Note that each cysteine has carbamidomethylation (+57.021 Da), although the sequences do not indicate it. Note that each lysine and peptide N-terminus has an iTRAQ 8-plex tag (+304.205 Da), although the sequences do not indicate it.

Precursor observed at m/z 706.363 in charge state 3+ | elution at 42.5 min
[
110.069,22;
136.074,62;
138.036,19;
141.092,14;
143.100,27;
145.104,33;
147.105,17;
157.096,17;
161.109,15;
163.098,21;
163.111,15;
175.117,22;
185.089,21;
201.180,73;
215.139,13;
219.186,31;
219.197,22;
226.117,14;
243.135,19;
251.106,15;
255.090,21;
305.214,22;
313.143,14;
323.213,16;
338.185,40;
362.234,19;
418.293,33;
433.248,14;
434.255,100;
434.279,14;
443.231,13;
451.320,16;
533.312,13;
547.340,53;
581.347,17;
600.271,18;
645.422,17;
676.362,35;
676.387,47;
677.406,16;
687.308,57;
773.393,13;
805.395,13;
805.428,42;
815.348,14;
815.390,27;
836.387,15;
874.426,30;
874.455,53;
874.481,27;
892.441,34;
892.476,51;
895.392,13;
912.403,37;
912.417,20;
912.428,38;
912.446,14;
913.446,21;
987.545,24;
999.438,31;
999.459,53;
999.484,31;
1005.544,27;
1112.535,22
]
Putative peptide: ELEESLISPQSFDRY
Conf.: confident, 99%
Formula: C87[13C]7H145N22[15N]O32; Share of listed intensity explained: 40%; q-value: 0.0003
Fragment annotation:
[
110.069,22 "?";
136.074,62 "immonium Y";
138.036,19 "?";
141.092,14 "?";
143.100,27 "?";
145.104,33 "?";
147.105,17 "?";
157.096,17 "?";
161.109,15 "?";
163.098,21 "?";
163.111,15 "?";
175.117,22 "?";
185.089,21 "?";
201.180,73 "?";
215.139,13 "?";
219.186,31 "?";
219.197,22 "?";
226.117,14 "?";
243.135,19 "?";
251.106,15 "?";
255.090,21 "?";
305.214,22 "cleaved tag";
313.143,14 "?";
323.213,16 "?";
338.185,40 "y2";
362.234,19 "?";
418.293,33 "?";
433.248,14 "?";
434.255,100 "b1";
434.279,14 "?";
443.231,13 "?";
451.320,16 "?";
533.312,13 "?";
547.340,53 "b2";
581.347,17 "?";
600.271,18 "y4";
645.422,17 "?";
676.362,35 "?";
676.387,47 "b3";
677.406,16 "?";
687.308,57 "y5";
773.393,13 "?";
805.395,13 "?";
805.428,42 "b4";
815.348,14 "?";
815.390,27 "?";
836.387,15 "?";
874.426,30 "?";
874.455,53 "b5-H2O";
874.481,27 "?";
892.441,34 "b5";
892.476,51 "?";
895.392,13 "y7-NH3";
912.403,37 "?";
912.417,20 "y7";
912.428,38 "?";
912.446,14 "?";
913.446,21 "?";
987.545,24 "b6-H2O";
999.438,31 "?";
999.459,53 "y8";
999.484,31 "?";
1005.544,27 "b6";
1112.535,22 "y9"
]

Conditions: The sample derives from Arachis hypogaea. Protease for the digest: trypsin. Data acquired on TripleTOF 5600.